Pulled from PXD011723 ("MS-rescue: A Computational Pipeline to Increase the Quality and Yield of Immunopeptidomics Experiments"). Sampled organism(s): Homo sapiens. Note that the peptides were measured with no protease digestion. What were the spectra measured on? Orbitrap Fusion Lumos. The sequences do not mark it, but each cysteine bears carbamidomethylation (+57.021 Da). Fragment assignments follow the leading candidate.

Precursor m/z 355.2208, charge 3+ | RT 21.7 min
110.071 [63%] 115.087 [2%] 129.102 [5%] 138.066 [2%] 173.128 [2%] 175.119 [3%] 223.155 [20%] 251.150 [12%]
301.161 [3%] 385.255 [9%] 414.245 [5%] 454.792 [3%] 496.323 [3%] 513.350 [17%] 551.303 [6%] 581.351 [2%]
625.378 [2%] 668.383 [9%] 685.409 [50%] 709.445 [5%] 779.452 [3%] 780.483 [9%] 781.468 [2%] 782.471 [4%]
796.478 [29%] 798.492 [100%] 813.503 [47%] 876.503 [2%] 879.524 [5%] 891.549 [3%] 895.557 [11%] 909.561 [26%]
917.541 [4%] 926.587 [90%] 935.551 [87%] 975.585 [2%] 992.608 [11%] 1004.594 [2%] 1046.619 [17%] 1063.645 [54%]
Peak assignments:
926.587 y8
110.071 H immonium
1063.645 precursor
813.503 y7
796.478 y7-NH3
909.561 y8-NH3
223.155 a2
513.350 y4
251.150 b2
551.303 b5
129.102 y1-H2O
709.445 y6-NH3
414.245 int. LSGR
917.541 b8
454.792 y8-H2O 2+
496.323 y4-NH3
301.161 int. SGR
Matches:
  HLSGRPIRK, very high, 99%
Calculated mass: 1062.6410 Da | Precursor mass error: -0.4 ppm | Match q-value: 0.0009 | Source protein: GRB10-interacting GYF protein 1 (GIGYF1, O75420) | Residues: 872-880 | Protein's organism: Homo sapiens | Residues whose order the peaks leave open: S3-R5, P6-R8